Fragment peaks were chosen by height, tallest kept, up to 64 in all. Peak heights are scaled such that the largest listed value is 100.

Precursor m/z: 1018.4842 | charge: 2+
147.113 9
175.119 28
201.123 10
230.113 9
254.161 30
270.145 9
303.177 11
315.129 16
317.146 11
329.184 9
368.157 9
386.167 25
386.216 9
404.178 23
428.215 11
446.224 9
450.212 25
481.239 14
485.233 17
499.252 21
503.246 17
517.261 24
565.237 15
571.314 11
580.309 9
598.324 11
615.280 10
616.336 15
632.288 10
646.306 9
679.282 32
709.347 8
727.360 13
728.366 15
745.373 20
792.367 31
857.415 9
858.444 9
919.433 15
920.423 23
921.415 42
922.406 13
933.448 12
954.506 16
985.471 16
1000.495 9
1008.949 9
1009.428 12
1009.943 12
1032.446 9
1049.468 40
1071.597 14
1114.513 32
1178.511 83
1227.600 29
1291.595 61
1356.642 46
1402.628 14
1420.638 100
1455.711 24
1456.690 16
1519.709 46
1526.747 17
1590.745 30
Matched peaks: 175.119: y1; 303.177: y3; 450.212: y4; 565.237: y5; 679.282: y6; 792.367: y7; 921.415: y8; 1049.468: y9; 1178.511: y10; 1291.595: y11; 646.306: y11²⁺; 1420.638: y12; 1519.709: y13; 1590.745: y14; 201.123: b2; 446.224: b5; 517.261: b6; 616.336: b7; 745.373: b8; 386.216: y4-CH4SO; 615.280: y6-CH4SO; 728.366: y7-CH4SO; 857.415: y8-CH4SO; 985.471: y9-CH4SO; 1032.446: y9-NH3; 1114.513: y10-CH4SO; 1227.600: y11-CH4SO; 1356.642: y12-CH4SO; 1402.628: y12-H2O; 1455.711: y13-CH4SO; 1526.747: y14-CH4SO; 270.145: b3-H2O; 428.215: b5-H2O; 499.252: b6-H2O; 598.324: b7-H2O; 727.360: b8-H2O; 230.113: SAA internal; 317.146: SSAA internal; 329.184: SAAV internal; 485.233: QELN internal
Call: LSSSAAVEIEQELNDM[+15.9949]GAR 99%
Formula: C82H138N24O34S
Calculated mass: 2034.9528 Da
Explained intensity: 74%
Precursor neutral mass: 2034.954 Da

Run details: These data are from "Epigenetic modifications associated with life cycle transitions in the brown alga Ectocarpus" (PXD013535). Sample source (organism): Ectocarpus siliculosus. Proteins were subjected to digestion with trypsin. Tandem mass spectra were obtained on Q Exactive HF-X by means of HCD fragmentation.